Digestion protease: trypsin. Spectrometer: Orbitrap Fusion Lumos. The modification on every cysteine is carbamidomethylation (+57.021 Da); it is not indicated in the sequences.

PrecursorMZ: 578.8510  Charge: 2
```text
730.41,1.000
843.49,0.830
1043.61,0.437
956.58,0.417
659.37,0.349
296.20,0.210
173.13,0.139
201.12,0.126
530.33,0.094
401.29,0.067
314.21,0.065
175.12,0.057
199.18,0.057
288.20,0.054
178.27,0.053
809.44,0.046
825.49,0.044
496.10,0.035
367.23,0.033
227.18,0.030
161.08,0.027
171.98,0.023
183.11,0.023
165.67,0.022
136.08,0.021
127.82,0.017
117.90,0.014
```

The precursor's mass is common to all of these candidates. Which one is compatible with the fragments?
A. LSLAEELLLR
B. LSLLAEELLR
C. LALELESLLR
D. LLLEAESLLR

Pick B, LSLLAEELLR.

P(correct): 99%
Explained peaks:
175.12,y1
288.20,y2
401.29,y3
530.33,y4
659.37,y5
730.41,y6
843.49,y7
956.58,y8
1043.61,y9
201.12,b2
314.21,b3
825.49,y7-H2O
183.11,b2-H2O
296.20,b3-H2O
173.13,a2
199.18,internal LL-CO
227.18,internal LL